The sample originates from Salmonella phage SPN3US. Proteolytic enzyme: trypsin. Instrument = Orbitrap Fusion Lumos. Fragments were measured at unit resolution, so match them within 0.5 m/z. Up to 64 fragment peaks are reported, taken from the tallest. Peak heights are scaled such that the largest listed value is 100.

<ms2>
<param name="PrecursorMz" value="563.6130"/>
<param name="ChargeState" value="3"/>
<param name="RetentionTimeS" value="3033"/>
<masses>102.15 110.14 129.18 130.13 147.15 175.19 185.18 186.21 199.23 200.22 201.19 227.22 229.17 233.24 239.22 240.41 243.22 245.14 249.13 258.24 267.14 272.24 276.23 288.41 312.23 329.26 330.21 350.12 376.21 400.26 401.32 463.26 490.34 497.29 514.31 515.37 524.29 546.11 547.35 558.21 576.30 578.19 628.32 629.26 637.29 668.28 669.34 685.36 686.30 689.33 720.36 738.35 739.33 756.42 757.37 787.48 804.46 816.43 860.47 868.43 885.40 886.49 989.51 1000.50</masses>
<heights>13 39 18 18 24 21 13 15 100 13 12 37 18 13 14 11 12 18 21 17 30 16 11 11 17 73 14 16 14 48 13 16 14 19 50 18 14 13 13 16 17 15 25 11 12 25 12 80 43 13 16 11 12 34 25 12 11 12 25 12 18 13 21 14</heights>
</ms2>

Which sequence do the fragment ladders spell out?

Precursor (3+) at m/z 563.6130: neutral mass 1687.817 Da.

y series read C-terminus first; origin at water plus a proton (19.018):
y1 175.19: +156.17 = R
y2 272.24: +97.05 = P
y3 329.26: +57.02 = G
y4 400.26: +71.00 = A
y5 514.31: +114.05 = N
y6 628.32: +114.01 = N
y7 685.36: +57.04 = G
y8 756.42: +71.06 = A
y9 885.40: +128.98 = E
y10 1000.50: +115.10 = D
Remainder from the last y ion to MH+: 688.32 = a gap of unknown composition

b series from the N-terminal end, starting value H+ (1.007):
b2 227.22: +226.21 = a gap, perhaps E + P, or L/I + L/I
b(n) 576.30: +349.08 = a gap, perhaps W + Y
b(n) 689.33: +113.03 = L/I
b(n) 804.46: +115.13 = D

That gives <226.21><349.08>LDEAGNNAGPR; these steps do not settle the rest. L is written for L/I.

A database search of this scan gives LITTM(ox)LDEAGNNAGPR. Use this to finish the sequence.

Gap 226.21 -> LI (226.168)
Gap 349.08 -> TTM(ox) (349.131)
Its calculated mass is 1687.820 Da, and the precursor gives 1687.817.

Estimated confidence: near certain, 99%
Peak annotations:
y1: 175.19
y2: 272.24
y3: 329.26
y4: 400.26
y5: 514.31
y6: 628.32
y7: 685.36
y8: 756.42
y9: 885.40
y10: 1000.50
b2: 227.22
b5: 576.30
b6: 689.33
b7: 804.46
y3-NH3: 312.23
y5-NH3: 497.29
y9-NH3: 868.43
a2: 199.23
y4 isotope: 401.32
y5 isotope: 515.37
y6 isotope: 629.26
y7 isotope: 686.30